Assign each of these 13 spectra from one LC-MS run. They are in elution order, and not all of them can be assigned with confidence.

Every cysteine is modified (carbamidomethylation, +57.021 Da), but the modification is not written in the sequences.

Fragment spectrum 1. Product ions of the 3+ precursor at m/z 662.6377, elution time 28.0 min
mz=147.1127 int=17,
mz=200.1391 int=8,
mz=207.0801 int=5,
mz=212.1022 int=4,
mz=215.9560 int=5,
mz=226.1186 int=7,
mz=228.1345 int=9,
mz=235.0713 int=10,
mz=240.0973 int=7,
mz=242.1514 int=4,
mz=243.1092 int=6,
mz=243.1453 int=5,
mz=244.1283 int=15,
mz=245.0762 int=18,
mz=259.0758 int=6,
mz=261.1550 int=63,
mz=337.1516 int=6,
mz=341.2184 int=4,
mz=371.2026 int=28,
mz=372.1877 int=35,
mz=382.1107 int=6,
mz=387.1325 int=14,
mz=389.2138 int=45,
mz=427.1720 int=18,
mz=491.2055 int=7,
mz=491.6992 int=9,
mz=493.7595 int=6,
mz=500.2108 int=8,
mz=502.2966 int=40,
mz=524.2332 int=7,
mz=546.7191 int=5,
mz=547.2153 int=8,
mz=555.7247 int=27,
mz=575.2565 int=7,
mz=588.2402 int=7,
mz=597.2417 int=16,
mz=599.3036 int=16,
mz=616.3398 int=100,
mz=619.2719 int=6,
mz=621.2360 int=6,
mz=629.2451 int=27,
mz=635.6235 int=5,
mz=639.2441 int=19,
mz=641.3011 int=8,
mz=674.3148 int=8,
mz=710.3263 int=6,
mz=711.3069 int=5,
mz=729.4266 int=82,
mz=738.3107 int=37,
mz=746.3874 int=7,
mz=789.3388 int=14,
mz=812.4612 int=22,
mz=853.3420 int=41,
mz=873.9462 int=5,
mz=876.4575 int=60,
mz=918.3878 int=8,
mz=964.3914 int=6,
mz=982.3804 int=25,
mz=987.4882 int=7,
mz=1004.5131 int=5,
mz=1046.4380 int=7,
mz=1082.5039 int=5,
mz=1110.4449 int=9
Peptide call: M(diox)SMKEVDEQM(ox)LNIQNK
Confidence: 75%
Close rivals: MSM(diox)KEVDEQM(ox)LNIQNK (prob. 15%)
The peaks do not settle the modification site.
Measured neutral mass: 1984.891 Da
Peak assignments, assuming the first:
* 147.1127 = y_1
* 200.1391 = int(LN-CO)
* 228.1345 = int(LN)
* 242.1514 = int(IQ)
* 243.1092 = int(QN)
* 243.1453 = y_2-H2O
* 244.1283 = y_2-NH3
* 245.0762 = int(DE)
* 261.1550 = y_2
* 341.2184 = int(LNI)
* 371.2026 = y_3-H2O
* 372.1877 = y_3-NH3
* 382.1107 = b_3
* 389.2138 = y_3
* 427.1720 = b_7^2
* 491.6992 = b_8^2
* 502.2966 = y_4
* 546.7191 = b_9-H2O^2
* 547.2153 = b_9-NH3^2
* 555.7247 = b_9^2
* 599.3036 = y_5-NH3
* 616.3398 = y_5
* 621.2360 = b_5-H2O
* 629.2451 = b_10^2
* 639.2441 = b_5
* 641.3011 = parent-CH4SO^3
* 729.4266 = y_6
* 738.3107 = b_6
* 812.4612 = y_7-CH4SO
* 853.3420 = b_7
* 876.4575 = y_7
* 964.3914 = b_8-H2O
* 982.3804 = b_8
* 987.4882 = y_8-NH3
* 1004.5131 = y_8
* 1110.4449 = b_9

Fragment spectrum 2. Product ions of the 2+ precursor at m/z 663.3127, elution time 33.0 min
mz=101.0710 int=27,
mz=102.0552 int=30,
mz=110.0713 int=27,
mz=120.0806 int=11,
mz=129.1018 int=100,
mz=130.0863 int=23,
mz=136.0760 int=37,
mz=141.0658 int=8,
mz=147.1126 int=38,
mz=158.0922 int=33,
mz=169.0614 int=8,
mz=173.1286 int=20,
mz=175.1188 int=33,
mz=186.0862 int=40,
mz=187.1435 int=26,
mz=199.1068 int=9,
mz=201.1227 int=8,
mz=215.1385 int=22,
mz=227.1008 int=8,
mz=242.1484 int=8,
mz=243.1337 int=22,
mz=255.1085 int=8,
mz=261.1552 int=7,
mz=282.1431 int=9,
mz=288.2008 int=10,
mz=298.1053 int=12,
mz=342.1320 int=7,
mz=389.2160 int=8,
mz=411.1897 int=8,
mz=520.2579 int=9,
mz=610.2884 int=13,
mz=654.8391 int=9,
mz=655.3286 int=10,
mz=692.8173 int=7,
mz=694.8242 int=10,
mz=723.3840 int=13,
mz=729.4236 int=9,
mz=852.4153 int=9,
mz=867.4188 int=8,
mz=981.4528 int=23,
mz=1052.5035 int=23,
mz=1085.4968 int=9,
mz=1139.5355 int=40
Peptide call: NASAEEISNAYR with an M+1 precursor
Confidence: 99%
Mods: none; Formula: C54H85N17O22; Measured neutral mass: 1324.611 Da (M+1 peak)
Peak assignments:
* 102.0552 = imm E
* 136.0760 = imm Y
* 158.0922 = a_2
* 169.0614 = b_2-NH3
* 175.1188 = y_1
* 186.0862 = b_2
* 255.1085 = b_3-H2O
* 610.2884 = y_5
* 723.3840 = y_6
* 852.4153 = y_7
* 981.4528 = y_8
* 1052.5035 = y_9
* 1139.5355 = y_10

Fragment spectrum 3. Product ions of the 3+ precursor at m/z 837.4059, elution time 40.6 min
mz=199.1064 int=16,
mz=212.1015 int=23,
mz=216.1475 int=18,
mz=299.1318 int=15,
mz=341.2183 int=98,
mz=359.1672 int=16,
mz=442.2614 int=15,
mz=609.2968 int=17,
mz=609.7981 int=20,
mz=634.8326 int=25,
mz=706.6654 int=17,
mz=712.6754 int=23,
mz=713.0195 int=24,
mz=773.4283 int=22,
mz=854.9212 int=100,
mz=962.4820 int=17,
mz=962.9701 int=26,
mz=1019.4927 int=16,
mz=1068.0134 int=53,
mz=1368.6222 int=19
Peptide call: EPFPNSQPIDDNRPTQTETPPK with an M+2 precursor
Confidence: 90%
Mods: none; Formula: C108H166N30O39; Measured neutral mass: 2509.196 Da (M+2 peak)
Peak assignments:
* 199.1064 = a_2
* 212.1015 = int(PN)
* 299.1318 = int(PNS)
* 341.2183 = y_3
* 442.2614 = y_4
* 634.8326 = y_11^2
* 854.9212 = y_15^2
* 962.4820 = y_17^2
* 1019.4927 = y_18^2
* 1068.0134 = y_19^2

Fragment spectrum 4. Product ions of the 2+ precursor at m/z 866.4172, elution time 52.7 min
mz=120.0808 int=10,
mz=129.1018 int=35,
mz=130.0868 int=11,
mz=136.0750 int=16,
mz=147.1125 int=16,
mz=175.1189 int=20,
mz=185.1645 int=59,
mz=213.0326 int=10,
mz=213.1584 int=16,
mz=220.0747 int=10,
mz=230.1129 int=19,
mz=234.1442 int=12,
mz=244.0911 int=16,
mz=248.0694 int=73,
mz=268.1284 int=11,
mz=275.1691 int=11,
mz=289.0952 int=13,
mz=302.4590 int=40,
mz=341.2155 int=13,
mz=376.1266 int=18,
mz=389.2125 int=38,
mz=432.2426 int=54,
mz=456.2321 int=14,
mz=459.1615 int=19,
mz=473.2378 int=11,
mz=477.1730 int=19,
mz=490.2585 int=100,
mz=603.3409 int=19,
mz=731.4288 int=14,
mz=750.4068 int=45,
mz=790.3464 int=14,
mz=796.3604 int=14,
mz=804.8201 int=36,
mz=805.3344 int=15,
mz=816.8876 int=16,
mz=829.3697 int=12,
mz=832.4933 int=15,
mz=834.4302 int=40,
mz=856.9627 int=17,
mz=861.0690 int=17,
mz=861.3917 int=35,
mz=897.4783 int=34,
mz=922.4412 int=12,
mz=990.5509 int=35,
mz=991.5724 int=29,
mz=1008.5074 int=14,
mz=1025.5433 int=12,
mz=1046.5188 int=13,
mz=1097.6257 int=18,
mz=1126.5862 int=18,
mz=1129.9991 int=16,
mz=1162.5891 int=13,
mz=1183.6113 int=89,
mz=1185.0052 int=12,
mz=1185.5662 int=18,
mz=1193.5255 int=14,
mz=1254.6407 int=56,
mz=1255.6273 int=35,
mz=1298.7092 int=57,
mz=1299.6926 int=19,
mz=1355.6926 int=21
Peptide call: SCQTAGTQFFITNQK with an M+1 precursor
Confidence: 99%
Mods: only the fixed ones; Formula: C74H115N21O25S; Measured neutral mass: 1730.820 Da (M+1 peak)
Peak assignments:
* 120.0808 = imm F
* 129.1018 = y_1-H2O
* 130.0868 = y_1-NH3
* 147.1125 = y_1
* 220.0747 = a_2
* 230.1129 = int(QT)
* 248.0694 = b_2
* 275.1691 = y_2
* 289.0952 = int(CQ)
* 376.1266 = b_3
* 389.2125 = y_3
* 459.1615 = b_4-H2O
* 473.2378 = y_4-NH3
* 477.1730 = b_4
* 490.2585 = y_4
* 603.3409 = y_5
* 750.4068 = y_6
* 897.4783 = y_7
* 1008.5074 = y_8-NH3
* 1025.5433 = y_8
* 1126.5862 = y_9
* 1183.6113 = y_10
* 1254.6407 = y_11
* 1355.6926 = y_12

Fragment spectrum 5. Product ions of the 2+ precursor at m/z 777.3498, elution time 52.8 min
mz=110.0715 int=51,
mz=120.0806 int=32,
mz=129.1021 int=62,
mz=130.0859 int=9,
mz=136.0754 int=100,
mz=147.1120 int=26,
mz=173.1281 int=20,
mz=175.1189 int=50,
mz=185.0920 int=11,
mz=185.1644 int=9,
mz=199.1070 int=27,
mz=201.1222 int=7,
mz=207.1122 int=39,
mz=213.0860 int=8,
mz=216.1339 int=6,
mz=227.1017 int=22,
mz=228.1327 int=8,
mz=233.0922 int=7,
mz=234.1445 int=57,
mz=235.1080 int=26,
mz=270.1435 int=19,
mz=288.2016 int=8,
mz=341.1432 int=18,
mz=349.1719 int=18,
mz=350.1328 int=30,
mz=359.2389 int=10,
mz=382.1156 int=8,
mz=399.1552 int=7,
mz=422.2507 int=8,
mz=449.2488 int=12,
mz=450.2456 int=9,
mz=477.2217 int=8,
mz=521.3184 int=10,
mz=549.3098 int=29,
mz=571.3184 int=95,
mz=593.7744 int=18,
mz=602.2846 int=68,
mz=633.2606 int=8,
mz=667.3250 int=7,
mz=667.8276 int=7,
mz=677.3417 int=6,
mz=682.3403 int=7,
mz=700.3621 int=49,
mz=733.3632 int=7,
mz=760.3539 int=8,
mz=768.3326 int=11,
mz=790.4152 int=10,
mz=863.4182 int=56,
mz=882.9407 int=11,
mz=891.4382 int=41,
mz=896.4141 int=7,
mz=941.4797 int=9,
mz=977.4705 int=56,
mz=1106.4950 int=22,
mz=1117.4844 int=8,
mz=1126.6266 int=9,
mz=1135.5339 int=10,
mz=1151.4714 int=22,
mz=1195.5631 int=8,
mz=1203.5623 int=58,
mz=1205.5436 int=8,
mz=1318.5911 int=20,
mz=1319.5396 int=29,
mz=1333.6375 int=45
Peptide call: YADPENYEPDALR with an M+1 precursor
Confidence: 99%
Mods: none; Formula: C68H97N17O25; Measured neutral mass: 1552.685 Da (M+1 peak)
Peak assignments:
* 136.0754 = imm Y
* 175.1189 = y_1
* 185.0920 = int(DP-CO)
* 199.1070 = int(PE-CO)
* 207.1122 = a_2
* 213.0860 = int(DP)
* 227.1017 = int(PE)
* 235.1080 = b_2
* 288.2016 = y_2
* 341.1432 = int(PEN)
* 350.1328 = b_3
* 359.2389 = y_3
* 571.3184 = y_5
* 593.7744 = y_10-NH3^2
* 602.2846 = y_10^2
* 700.3621 = y_6
* 768.3326 = parent-NH3^2
* 863.4182 = y_7
* 977.4705 = y_8
* 1203.5623 = y_10
* 1318.5911 = y_11

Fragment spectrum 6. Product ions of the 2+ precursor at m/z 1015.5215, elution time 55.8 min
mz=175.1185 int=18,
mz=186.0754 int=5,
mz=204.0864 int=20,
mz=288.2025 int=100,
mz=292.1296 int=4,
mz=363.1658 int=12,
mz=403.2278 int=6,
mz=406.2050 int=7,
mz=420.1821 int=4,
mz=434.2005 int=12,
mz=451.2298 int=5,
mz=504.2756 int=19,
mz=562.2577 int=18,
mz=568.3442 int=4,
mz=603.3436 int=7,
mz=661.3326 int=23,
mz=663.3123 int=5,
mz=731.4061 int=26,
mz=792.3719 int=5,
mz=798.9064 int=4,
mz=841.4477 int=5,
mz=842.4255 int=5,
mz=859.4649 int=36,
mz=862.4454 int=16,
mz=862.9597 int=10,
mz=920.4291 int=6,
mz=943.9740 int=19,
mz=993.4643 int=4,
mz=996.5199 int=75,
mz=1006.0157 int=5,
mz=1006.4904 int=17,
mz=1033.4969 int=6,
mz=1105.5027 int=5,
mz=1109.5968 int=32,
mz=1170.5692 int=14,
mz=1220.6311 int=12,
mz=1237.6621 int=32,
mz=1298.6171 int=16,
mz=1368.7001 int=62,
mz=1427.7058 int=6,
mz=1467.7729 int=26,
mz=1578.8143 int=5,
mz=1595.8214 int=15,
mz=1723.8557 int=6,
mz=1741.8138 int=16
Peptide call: AAYGAQVMQLHQQVTDLR with an M+1 precursor
Confidence: 99%
Mods: none; Formula: C87H141N27O27S; Measured neutral mass: 2029.028 Da (M+1 peak)
Peak assignments:
* 175.1185 = y_1
* 288.2025 = y_2
* 292.1296 = int(AYG)
* 363.1658 = b_4
* 403.2278 = y_3
* 406.2050 = a_5
* 434.2005 = b_5
* 504.2756 = y_4
* 562.2577 = b_6
* 603.3436 = y_5
* 661.3326 = b_7
* 731.4061 = y_6
* 792.3719 = b_8
* 841.4477 = y_7-H2O
* 842.4255 = y_7-NH3
* 859.4649 = y_7
* 862.4454 = y_15^2
* 920.4291 = b_9
* 943.9740 = y_16^2
* 996.5199 = y_8
* 1006.0157 = parent-H2O^2
* 1006.4904 = parent-NH3^2
* 1033.4969 = b_10
* 1109.5968 = y_9
* 1170.5692 = b_11
* 1220.6311 = y_10-NH3
* 1237.6621 = y_10
* 1298.6171 = b_12
* 1368.7001 = y_11
* 1467.7729 = y_12
* 1578.8143 = y_13-NH3
* 1595.8214 = y_13
* 1741.8138 = b_16

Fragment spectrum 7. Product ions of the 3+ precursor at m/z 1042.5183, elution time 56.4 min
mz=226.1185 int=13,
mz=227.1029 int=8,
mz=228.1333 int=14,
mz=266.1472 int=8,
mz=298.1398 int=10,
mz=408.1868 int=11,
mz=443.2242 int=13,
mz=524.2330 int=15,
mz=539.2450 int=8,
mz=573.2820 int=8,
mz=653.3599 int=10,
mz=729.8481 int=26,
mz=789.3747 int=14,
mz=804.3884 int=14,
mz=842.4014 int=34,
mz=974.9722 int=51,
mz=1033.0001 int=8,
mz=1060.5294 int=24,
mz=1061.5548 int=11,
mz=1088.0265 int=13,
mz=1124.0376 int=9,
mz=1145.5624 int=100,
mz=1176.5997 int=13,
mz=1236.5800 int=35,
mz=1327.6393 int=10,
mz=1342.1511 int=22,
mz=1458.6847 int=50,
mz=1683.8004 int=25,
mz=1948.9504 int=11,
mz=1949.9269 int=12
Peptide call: QVAGSPIPEAPEPPAPQPTDPGEDTEKLEK with an M+1 precursor
Confidence: 90%
Mods: none; Formula: C136H214N34O50; Measured neutral mass: 3124.533 Da (M+1 peak)
Peak assignments:
* 226.1185 = int(PQ)
* 227.1029 = int(PE)
* 228.1333 = b_2
* 266.1472 = int(PPA)
* 298.1398 = int(PEA)
* 443.2242 = b_5
* 524.2330 = int(PEAPE)
* 539.2450 = int(PQPTD)
* 573.2820 = y_10^2
* 653.3599 = b_7
* 729.8481 = y_13^2
* 842.4014 = y_15^2
* 974.9722 = y_18^2
* 1088.0265 = y_20^2
* 1145.5624 = y_10
* 1176.5997 = b_12
* 1236.5800 = y_23^2
* 1458.6847 = y_13
* 1683.8004 = y_15
* 1948.9504 = y_18

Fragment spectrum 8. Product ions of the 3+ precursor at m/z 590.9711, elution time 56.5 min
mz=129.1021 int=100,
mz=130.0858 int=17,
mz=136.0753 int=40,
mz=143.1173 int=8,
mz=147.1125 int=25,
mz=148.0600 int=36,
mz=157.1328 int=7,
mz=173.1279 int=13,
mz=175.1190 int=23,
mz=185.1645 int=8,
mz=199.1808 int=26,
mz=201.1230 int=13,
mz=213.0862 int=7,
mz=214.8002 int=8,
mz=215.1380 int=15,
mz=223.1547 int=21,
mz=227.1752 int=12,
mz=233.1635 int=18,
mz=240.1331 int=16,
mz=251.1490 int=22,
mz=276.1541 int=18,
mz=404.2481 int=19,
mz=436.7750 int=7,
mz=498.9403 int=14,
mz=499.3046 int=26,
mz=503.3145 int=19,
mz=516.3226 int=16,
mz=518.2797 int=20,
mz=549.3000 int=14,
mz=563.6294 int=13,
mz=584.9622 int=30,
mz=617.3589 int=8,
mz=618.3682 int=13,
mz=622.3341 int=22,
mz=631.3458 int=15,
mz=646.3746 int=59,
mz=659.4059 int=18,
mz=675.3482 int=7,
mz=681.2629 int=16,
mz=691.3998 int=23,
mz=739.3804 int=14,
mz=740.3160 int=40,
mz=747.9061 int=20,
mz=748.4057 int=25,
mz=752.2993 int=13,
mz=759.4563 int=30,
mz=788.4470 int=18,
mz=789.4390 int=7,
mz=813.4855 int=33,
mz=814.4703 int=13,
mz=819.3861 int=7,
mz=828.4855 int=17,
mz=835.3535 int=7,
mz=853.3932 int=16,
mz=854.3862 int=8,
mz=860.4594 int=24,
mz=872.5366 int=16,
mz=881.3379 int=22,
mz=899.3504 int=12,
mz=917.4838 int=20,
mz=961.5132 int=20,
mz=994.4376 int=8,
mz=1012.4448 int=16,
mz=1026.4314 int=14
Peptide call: HLTDSEGIEEGVVGSLK with an M+1 precursor
Confidence: 99%
Mods: none; Formula: C75H124N20O29; Measured neutral mass: 1769.891 Da (M+1 peak)
Peak assignments:
* 129.1021 = y_1-H2O
* 130.0858 = y_1-NH3
* 147.1125 = y_1
* 223.1547 = a_2
* 251.1490 = b_2
* 404.2481 = y_4
* 503.3145 = y_5
* 584.9622 = parent-NH3^3
* 659.4059 = y_7
* 740.3160 = b_7
* 788.4470 = y_8
* 853.3932 = b_8
* 917.4838 = y_9

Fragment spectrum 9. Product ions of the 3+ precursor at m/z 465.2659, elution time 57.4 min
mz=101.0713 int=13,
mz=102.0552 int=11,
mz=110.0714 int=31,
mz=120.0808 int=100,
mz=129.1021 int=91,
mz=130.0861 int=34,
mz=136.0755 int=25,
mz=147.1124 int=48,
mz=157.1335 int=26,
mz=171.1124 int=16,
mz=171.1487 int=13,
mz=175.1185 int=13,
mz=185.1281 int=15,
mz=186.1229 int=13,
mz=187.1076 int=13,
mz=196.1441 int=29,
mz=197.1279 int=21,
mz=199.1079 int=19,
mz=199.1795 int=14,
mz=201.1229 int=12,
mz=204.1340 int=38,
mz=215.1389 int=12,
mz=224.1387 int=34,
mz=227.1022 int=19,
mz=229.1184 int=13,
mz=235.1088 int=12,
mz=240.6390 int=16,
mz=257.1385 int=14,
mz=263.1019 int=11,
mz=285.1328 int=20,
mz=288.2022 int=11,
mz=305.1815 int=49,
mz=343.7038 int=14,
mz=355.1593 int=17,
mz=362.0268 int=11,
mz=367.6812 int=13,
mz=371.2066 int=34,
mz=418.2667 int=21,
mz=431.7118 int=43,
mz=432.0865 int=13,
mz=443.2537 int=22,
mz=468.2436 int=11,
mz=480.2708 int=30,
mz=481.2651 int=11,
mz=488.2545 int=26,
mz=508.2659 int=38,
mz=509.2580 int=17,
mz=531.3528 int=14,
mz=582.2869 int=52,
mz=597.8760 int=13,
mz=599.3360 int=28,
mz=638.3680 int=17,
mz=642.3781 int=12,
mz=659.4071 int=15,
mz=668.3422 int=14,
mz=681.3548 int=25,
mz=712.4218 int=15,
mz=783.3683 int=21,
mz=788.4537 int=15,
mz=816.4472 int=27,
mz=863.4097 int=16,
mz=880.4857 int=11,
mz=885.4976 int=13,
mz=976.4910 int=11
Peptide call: DKLELLVGYQSK with an M+1 precursor
Confidence: 75%
Close rivals: anything else (prob. 25%)
Measured neutral mass: 1392.776 Da (M+1 peak)
Peak assignments:
* 101.0713 = imm Q
* 102.0552 = imm E
* 129.1021 = y_1-H2O
* 130.0861 = y_1-NH3
* 136.0755 = imm Y
* 147.1124 = y_1
* 227.1022 = b_2-NH3
* 468.2436 = b_4-H2O
* 582.2869 = y_5
* 599.3360 = b_5
* 681.3548 = y_6
* 712.4218 = b_6

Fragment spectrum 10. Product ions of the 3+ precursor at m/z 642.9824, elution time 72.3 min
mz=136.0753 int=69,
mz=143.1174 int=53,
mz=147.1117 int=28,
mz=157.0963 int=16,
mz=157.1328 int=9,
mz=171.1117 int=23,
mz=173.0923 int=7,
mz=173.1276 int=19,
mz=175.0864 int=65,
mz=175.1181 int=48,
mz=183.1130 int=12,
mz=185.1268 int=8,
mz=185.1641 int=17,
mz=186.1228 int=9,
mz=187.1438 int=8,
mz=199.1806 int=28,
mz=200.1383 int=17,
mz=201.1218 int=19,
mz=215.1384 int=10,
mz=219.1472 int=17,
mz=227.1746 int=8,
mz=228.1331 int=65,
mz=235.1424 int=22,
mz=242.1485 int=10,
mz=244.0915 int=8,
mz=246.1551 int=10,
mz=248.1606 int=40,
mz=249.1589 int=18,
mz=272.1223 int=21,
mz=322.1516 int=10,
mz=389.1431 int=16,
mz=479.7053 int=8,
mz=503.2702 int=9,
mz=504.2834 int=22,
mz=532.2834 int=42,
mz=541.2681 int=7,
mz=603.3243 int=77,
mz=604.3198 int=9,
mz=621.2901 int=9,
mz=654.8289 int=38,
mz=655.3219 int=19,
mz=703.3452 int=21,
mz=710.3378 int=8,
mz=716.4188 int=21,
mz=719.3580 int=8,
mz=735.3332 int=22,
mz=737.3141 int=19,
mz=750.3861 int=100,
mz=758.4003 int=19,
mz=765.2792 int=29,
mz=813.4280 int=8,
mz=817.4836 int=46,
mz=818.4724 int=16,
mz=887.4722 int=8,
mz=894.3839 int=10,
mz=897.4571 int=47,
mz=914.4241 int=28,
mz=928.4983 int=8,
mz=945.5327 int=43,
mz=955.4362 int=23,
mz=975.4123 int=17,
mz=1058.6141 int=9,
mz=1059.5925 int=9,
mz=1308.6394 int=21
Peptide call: no confident match
Measured neutral mass: 1925.925 Da

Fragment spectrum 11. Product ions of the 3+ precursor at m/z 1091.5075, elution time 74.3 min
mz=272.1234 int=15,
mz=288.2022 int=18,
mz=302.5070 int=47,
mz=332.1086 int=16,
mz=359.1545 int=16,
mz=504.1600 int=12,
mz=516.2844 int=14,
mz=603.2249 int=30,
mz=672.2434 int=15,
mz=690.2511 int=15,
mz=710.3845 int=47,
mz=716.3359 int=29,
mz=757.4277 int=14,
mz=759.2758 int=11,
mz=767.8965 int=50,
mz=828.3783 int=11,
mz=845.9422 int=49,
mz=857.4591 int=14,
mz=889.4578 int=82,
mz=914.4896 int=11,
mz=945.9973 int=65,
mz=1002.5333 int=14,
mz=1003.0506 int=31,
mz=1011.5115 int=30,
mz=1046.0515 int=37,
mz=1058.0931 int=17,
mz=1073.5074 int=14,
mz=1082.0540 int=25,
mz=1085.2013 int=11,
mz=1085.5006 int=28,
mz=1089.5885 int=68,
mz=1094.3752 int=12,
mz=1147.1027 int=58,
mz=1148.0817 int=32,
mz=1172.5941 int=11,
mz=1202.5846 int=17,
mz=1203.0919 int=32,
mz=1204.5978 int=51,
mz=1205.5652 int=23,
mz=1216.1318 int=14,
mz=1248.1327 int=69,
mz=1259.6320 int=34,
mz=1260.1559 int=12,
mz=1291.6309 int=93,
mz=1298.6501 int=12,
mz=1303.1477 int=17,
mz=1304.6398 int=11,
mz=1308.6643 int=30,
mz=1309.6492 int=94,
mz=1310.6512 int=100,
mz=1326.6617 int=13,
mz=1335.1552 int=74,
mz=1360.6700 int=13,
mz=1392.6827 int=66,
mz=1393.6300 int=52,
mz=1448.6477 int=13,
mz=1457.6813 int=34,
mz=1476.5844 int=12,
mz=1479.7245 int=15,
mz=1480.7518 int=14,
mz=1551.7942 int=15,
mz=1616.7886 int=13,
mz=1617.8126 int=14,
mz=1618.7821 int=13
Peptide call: VGDSEDSSSDDSSLLSGVDSTSITIRPM(ox)EIR with an M+1 precursor
Confidence: 95%
Mods: oxidation on M28; Formula: C131H219N37O58S; Measured neutral mass: 3271.501 Da (M+1 peak)
Peak assignments:
* 272.1234 = b_3
* 288.2022 = y_2
* 332.1086 = int(DSE)
* 359.1545 = b_4
* 516.2844 = y_8^2
* 603.2249 = b_6
* 672.2434 = b_7-H2O
* 690.2511 = b_7
* 710.3845 = y_12^2
* 759.2758 = b_8-H2O
* 767.8965 = y_13^2
* 845.9422 = y_15^2
* 857.4591 = y_16-CH4SO^2
* 889.4578 = y_16^2
* 945.9973 = y_17^2
* 1002.5333 = y_18^2
* 1046.0515 = y_19^2
* 1085.5006 = parent-NH3^3
* 1094.3752 = b_11
* 1172.5941 = y_22-CH4SO^2
* 1204.5978 = y_22^2
* 1259.6320 = y_24-CH4SO^2
* 1291.6309 = y_24^2
* 1303.1477 = y_25-CH4SO^2
* 1335.1552 = y_25^2
* 1476.5844 = b_15-H2O

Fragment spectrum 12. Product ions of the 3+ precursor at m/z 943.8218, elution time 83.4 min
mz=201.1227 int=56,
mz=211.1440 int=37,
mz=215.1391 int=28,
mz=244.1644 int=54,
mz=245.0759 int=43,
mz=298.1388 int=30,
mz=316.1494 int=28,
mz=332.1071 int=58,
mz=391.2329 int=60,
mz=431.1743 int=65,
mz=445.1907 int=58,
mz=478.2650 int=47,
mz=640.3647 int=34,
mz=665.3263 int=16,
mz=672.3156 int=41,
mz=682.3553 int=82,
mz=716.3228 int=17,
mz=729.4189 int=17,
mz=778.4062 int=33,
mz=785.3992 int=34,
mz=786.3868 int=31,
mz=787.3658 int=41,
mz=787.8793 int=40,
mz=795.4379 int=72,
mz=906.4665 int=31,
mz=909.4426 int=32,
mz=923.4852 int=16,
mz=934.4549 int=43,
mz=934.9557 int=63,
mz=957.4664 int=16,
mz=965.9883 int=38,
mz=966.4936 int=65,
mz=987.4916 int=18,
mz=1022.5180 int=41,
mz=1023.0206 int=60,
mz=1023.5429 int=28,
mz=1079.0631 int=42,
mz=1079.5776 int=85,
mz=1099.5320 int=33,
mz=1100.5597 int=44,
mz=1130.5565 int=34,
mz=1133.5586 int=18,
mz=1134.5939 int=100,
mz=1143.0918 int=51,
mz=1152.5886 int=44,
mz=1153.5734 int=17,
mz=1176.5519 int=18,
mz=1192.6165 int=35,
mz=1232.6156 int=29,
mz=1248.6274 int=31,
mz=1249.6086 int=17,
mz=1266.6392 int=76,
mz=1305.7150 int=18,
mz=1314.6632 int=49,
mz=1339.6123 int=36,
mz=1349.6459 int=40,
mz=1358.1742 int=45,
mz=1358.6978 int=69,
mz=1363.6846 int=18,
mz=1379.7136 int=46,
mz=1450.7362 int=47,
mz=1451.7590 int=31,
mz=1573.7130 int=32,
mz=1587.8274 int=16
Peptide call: ISDEVQLLLDDHAINTQQIGFSPFK with an M+1 precursor
Confidence: 99%
Mods: none; Formula: C127H198N32O41; Measured neutral mass: 2828.444 Da (M+1 peak)
Peak assignments:
* 201.1227 = b_2
* 245.0759 = int(DE)
* 298.1388 = b_3-H2O
* 316.1494 = b_3
* 332.1071 = int(SDE)
* 391.2329 = y_3
* 431.1743 = int(SDEV)
* 445.1907 = b_4
* 478.2650 = y_4
* 665.3263 = y_6-NH3
* 672.3156 = b_6
* 682.3553 = y_6
* 778.4062 = y_7-NH3
* 785.3992 = b_7
* 795.4379 = y_7
* 906.4665 = y_8-NH3
* 909.4426 = y_16^2
* 923.4852 = y_8
* 957.4664 = y_17-NH3^2
* 965.9883 = y_17^2
* 966.4936 = y_17^2 13C
* 1022.5180 = y_18^2
* 1023.0206 = y_18^2 13C
* 1079.0631 = y_19^2
* 1134.5939 = y_10-H2O
* 1143.0918 = y_20^2
* 1152.5886 = y_10
* 1192.6165 = y_21^2
* 1248.6274 = y_11-H2O
* 1249.6086 = y_11-NH3
* 1266.6392 = y_11
* 1314.6632 = y_23^2
* 1349.6459 = y_24-NH3^2
* 1358.1742 = y_24^2
* 1379.7136 = y_12
* 1450.7362 = y_13
* 1587.8274 = y_14

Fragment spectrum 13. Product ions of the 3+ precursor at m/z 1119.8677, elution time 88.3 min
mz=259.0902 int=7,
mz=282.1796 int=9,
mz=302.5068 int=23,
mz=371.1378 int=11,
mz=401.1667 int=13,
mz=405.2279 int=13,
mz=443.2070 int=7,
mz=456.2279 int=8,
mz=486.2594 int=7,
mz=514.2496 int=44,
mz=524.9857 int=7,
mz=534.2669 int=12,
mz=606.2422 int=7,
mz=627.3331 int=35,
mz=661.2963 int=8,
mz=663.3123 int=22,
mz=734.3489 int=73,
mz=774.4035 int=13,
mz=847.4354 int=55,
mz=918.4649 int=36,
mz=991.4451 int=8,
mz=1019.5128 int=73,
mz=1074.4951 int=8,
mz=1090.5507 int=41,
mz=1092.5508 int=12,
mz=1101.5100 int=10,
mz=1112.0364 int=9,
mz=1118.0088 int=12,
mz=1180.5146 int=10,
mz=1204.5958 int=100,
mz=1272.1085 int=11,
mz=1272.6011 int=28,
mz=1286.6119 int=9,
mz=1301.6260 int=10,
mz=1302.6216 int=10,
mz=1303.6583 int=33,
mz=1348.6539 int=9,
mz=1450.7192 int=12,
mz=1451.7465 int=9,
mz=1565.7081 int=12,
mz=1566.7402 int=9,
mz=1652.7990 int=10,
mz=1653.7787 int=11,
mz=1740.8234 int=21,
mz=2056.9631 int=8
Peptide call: AAEELIFGQDQVTSGASSDFVNATAIAEEMVR with an M+1 precursor
Confidence: 30%
Close rivals: AAEELIFGQDQ(deam)VTSGASSDFVNATAIAEEMVR (prob. 10%); anything else (prob. 60%)
Measured neutral mass: 3356.581 Da (M+1 peak)
Peak assignments, assuming the first:
* 259.0902 = int(EE)
* 401.1667 = b_4
* 405.2279 = y_3
* 514.2496 = b_5
* 534.2669 = y_4
* 627.3331 = b_6
* 663.3123 = y_5
* 734.3489 = y_6
* 774.4035 = b_7
* 847.4354 = y_7
* 918.4649 = y_8
* 1019.5128 = y_9
* 1074.4951 = b_10
* 1090.5507 = y_10
* 1204.5958 = y_11
* 1301.6260 = b_12
* 1302.6216 = b_12 13C
* 1303.6583 = y_12
* 1450.7192 = y_13
* 1652.7990 = y_15

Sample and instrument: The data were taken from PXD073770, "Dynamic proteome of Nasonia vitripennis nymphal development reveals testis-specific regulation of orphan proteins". Sample organism: Nasonia vitripennis. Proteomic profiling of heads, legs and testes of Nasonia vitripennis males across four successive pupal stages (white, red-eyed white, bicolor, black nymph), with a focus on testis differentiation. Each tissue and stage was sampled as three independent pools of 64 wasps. Digestion protease: trypsin. Measurements were performed with Q Exactive HF as the instrument.